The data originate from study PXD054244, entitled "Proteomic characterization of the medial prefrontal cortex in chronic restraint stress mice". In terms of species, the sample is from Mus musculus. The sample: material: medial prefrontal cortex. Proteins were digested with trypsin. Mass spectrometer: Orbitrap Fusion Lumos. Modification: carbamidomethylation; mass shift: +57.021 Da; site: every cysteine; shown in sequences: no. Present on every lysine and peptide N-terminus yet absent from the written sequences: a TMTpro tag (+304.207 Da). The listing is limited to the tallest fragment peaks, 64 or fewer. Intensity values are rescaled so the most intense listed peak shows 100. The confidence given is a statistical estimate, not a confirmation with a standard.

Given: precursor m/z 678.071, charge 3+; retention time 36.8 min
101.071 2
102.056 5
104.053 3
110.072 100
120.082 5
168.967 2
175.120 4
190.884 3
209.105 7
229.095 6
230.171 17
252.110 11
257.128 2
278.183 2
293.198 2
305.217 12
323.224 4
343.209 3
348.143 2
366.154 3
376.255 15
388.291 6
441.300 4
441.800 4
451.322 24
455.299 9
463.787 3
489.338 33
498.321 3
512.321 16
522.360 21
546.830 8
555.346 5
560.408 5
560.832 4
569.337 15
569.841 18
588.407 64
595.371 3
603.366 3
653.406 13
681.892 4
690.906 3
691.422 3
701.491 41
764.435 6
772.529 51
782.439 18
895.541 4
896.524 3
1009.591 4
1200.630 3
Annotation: [(110.072, "immonium H"), (588.407, "b3"), (772.529, "b5"), (701.491, "b4"), (489.338, "b2"), (451.322, "y1"), (522.360, "y2"), (782.439, "y4"), (569.841, "b8++ 13C"), (512.321, "b7++"), (376.255, "b1"), (569.337, "b8++"), (653.406, "y3"), (305.217, "intact tag"), (252.110, "int HN"), (455.299, "b6++"), (209.105, "int AH"), (229.095, "int NN"), (764.435, "y4-H2O"), (560.408, "a3"), (102.056, "immonium E"), (560.832, "b8-NH3++"), (681.892, "b10-NH3++"), (895.541, "y5"), (366.154, "int HNN"), (104.053, "immonium M")]
Peptide: ALVIAHNNIEMAK
Confidence: 0.99
Other contenders: n/a
Formula: C78[13C]14H156N20[15N]4O24S
Calculated mass: 2031.1796 Da
Share of listed intensity explained: 83%
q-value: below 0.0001
Taxon: Mus musculus
Neutral mass: 2031.191 Da
Order not fixed by the main ion series: none